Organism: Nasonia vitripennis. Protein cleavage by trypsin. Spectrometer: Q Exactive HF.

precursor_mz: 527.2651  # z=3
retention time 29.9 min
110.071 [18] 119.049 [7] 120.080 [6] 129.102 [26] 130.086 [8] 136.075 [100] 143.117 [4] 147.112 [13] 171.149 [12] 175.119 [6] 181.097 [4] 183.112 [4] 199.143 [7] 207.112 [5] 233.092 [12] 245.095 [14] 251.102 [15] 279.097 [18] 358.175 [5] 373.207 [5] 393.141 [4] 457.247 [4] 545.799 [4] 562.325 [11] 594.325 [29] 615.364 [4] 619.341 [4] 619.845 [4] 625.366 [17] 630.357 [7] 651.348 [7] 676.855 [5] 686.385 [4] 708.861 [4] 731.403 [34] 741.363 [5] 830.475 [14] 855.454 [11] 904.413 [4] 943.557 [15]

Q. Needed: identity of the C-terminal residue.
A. It is lysine (K).

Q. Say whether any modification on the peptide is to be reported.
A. Yes, the peptide is modified: oxidation on M5.

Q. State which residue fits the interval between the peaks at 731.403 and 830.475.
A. Gap 99.072: valine (V), residue mass 99.068.

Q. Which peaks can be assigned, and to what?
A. 147.112 y1 +K, 373.207 y3 +PE, 630.357 y5 +TR, 731.403 y6 +T, 830.475 y7 +V, 943.557 y8 +L, 545.799 y9^2 +M[+15.9949], 594.325 y10^2 +P, 651.348 y11^2 +N, 708.861 y12^2 +D, 279.097 b2 +YD, 393.141 b3 +N, 129.102 y1-18, 130.086 y1-17, 562.325 y10-64^2, 251.102 a2, 245.095 internal-PM[+15.9949], 457.247 internal-PM[+15.9949]LV, 136.075 imm. Y

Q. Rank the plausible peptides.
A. YDNPM[+15.9949]LVTTRPEK
Est. probability: 99%

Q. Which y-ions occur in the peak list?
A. y1, y3, y5, y6, y7, y8, y9, y10, y11 and y12.

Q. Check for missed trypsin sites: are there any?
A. None were missed.

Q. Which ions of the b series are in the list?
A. b2 and b3.

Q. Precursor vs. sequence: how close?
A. The error is +1.4 ppm relative to the theoretical m/z of 527.2643.